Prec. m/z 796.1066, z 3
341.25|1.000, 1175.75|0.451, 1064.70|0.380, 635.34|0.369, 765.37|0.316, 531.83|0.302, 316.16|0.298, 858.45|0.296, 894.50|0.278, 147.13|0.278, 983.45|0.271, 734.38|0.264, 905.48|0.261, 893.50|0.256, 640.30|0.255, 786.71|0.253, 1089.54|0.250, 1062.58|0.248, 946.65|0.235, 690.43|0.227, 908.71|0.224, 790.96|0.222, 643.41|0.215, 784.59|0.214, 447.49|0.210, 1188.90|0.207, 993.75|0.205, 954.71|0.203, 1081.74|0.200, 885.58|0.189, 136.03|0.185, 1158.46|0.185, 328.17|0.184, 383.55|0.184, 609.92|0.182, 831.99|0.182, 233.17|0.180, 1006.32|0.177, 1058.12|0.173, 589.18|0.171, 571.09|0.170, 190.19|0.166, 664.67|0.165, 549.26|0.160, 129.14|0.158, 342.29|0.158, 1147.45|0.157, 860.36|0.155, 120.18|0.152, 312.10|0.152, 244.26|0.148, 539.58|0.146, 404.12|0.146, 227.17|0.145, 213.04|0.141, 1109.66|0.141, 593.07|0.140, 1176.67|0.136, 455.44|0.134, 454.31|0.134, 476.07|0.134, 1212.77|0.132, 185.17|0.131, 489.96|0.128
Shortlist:
1. SDLYGRLQELFGLEPTIIPPK (prob. 99%)
Formula: C111H176N26O32
Monoisotopic mass: 2385.2944 Da
Error: +1.5 ppm
Explained intensity: 39%
Bond coverage: 12 of 20
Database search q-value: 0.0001
Protein match: Bridge-like lipid transfer protein family member 1 (Bltp1, A2AAE1)
Organism: Mus musculus
Marked peaks: 120.18: immonium F, 129.14: y1-H2O, 136.03: immonium Y, 147.13: y1, 185.17: b2-H2O, 227.17: y2-NH3, 244.26: y2, 316.16: b3, 341.25: y3, 454.31: y4, 531.83: b9(2+), 690.43: b12(2+), 765.37: y7, 894.50: y8, 905.48: a8, 954.71: y17(2+), 1062.58: b9, 1064.70: y10, 1175.75: b10, 1176.67: b10+i

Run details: Sample species: Mus musculus. The study maps proteins that bind the glutamate receptor delta-1 (GluD1) at developing synapses, to explain how it organises inhibitory synapses. GluD1 was immunoprecipitated from synaptic membrane fractions of postnatal day 15 mouse brains in three independent replicates, each compared with a control pull-down using total rabbit IgG. The peptides come from proteins digested with trypsin. Data were collected with HCD fragmentation on Orbitrap Fusion Lumos. Expect fragment mass errors of up to 0.5 m/z.